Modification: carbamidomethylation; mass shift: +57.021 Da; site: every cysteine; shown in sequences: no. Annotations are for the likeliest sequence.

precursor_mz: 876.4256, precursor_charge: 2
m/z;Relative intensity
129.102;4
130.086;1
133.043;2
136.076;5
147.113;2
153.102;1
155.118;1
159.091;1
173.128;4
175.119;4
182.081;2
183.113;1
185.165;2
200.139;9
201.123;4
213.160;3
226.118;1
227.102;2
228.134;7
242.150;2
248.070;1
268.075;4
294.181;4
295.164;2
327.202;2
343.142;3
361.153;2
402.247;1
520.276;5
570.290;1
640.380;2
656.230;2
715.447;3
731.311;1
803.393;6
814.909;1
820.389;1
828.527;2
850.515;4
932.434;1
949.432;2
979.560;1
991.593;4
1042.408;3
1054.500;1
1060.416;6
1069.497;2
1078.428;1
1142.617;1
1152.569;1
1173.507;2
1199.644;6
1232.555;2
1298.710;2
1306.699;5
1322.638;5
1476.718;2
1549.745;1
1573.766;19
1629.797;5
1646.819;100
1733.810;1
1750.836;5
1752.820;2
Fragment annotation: 147.11 is y1 +K, 294.18 is y2 +F, 520.28 is y4 +PE, 803.39 is y7 +PGE, 932.43 is y8 +E, 1069.50 is y9 +H, 1322.64 is y12 +PGV, 201.12 is b2 +LS, 820.39 is b8, 949.43 is b9 +E, 1232.56 is b12 +PGE, 129.10 is y1-H2O, 130.09 is y1-NH3, 183.11 is b2-H2O, 173.13 is a2
ID: LSDNPGVHEPGEPEFK 0.70; else ISDNPGVHEPGEPEFK 0.15
I/L variants: identical fragment masses.

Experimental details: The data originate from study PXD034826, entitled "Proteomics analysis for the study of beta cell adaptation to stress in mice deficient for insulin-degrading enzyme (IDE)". The biological source of the sample is Mus musculus. Conditions of this sample: strain: NOD; material: pancreatic islets. Cleaved with trypsin. Tandem mass spectra were obtained on timsTOF. The software merged each recognised isotope cluster into one peak at charge 1.